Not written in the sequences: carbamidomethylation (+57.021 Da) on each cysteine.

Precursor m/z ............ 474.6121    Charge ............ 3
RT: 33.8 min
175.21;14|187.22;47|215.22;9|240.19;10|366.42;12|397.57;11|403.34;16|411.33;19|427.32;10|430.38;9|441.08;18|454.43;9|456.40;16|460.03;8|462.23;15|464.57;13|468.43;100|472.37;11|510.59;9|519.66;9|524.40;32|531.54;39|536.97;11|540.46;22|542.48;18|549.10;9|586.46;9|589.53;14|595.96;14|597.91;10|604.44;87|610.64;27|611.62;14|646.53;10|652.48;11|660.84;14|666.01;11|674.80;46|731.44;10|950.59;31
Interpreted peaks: 175.21 -> y1; 411.33 -> y3; 524.40 -> y4; 652.48 -> y5; 427.32 -> y7++; 950.59 -> y8; 540.46 -> y9++; 604.44 -> y10++; 403.34 -> y10+++; 660.84 -> y11++; 215.22 -> b2; 472.37 -> b4; 531.54 -> y9-H2O++; 454.43 -> b4-H2O; 187.22 -> a2; 441.08 -> y11+++ or b8-H2O++
Sequence: TLKEPNSKLVHR (prob. 99%)
Modified residues: none
Calculated monoisotopic mass: 1420.8150 Da
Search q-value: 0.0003
Protein: Band 4.1-like protein 1 isoform X1 (EPB41L1, A0ABM5G606)
Protein positions: 521-532
Organism: Pogona vitticeps

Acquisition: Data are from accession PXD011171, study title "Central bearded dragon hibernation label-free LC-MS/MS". Sample organism: Pogona vitticeps. The protease used was trypsin. What were the spectra measured on? Orbitrap Fusion Lumos. Fragment masses are of low resolution, good to about 0.5 m/z.